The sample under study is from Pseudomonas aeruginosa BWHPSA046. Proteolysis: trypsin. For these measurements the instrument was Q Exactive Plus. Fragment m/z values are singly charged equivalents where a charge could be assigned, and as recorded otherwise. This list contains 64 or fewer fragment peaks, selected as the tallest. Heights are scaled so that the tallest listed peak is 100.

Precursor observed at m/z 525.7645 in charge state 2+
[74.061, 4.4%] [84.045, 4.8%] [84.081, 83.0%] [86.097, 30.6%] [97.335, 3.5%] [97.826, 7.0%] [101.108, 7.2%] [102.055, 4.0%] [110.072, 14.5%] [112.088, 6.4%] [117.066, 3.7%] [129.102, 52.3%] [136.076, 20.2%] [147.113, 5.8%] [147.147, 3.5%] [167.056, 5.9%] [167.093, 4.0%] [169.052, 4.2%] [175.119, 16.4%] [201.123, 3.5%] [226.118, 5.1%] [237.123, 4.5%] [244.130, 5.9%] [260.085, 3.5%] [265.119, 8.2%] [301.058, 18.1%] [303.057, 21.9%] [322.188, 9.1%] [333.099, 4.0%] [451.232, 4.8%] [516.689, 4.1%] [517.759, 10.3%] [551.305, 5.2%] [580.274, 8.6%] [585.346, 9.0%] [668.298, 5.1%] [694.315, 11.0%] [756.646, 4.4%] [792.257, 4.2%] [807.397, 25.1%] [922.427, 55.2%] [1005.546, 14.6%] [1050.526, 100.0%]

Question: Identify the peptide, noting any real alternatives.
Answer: KDLNEEFR
Estimated probability: 0.99
Close rivals: none

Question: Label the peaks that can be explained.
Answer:
1050.526 → precursor
84.081 → K-NH3 immonium
922.427 → y7
86.097 → L/I immonium
807.397 → y6
175.119 → y1
694.315 → y5
322.188 → y2
580.274 → y4
101.108 → a1
112.088 → R-NH3 immonium
244.130 → b2
226.118 → b2-H2O
84.045 → E-H2O immonium
451.232 → y3
102.055 → E immonium

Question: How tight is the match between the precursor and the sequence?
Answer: Calculated m/z: 525.7644; error: +0.3 ppm.

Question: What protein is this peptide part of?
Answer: DNA-directed RNA polymerase subunit beta (rpoB, Q51561), residues 963 to 970.

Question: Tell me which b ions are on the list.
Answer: b2.